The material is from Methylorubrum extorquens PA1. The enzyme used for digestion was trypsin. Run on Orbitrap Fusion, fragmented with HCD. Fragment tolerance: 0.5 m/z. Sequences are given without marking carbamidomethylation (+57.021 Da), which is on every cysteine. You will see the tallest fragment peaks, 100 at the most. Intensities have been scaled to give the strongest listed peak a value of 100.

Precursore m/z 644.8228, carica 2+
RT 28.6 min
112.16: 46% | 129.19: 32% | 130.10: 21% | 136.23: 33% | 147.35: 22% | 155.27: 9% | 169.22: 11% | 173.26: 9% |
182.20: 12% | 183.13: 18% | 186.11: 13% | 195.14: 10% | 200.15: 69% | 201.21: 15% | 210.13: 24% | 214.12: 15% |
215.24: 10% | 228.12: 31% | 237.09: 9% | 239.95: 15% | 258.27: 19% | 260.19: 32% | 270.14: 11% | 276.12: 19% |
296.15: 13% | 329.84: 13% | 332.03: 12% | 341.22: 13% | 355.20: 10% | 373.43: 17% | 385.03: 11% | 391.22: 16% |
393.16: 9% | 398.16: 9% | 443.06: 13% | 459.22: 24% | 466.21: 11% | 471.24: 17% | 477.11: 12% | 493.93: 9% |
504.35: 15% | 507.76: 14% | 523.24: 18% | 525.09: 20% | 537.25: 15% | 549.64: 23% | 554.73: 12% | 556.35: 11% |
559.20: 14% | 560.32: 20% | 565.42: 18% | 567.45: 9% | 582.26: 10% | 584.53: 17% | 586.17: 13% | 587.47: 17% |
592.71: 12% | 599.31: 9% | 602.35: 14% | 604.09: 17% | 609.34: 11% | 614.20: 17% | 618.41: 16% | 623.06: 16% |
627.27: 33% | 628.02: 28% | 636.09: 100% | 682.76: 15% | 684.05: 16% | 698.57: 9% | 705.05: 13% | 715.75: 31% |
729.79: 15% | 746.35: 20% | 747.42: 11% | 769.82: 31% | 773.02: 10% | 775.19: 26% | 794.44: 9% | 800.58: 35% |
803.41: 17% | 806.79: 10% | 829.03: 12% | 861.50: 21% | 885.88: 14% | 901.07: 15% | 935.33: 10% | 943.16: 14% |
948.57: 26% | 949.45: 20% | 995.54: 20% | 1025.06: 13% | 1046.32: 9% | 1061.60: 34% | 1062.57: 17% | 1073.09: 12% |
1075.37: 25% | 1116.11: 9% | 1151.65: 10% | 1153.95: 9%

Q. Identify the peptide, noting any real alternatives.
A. QVISDQNIDEK - firm, 99%

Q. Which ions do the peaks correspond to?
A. y1 = 147.35; y2 = 276.12; y3 = 391.22; y4 = 504.35; y5 = 618.41; y6 = 746.35; y7 = 861.50; y8 = 948.57; y9 = 1061.60; b2 = 228.12; b3 = 341.22; y1-H2O = 129.19; y2-H2O = 258.27; b2-H2O = 210.13; b9-H2O = 995.54; a2 = 200.15; precursor-H2O 2+ = 636.09; y6 isotope = 747.42; y8 isotope = 949.45; y9 isotope = 1062.57

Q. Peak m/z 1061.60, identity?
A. mz=1061.60; ion=y9; description=the last 9 residues (ISDQNIDEK), charge 1+

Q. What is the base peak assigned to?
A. At m/z 636.09 the ion is precursor-H2O 2+, which denotes the whole peptide after loss of water.

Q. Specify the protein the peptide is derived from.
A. DNA 3'-5' helicase (KEC54_01365, A0AAX3WIN6), residues 163 to 173; the same sequence is also encoded elsewhere (other genes: 1).

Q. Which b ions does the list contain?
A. b2 and b3.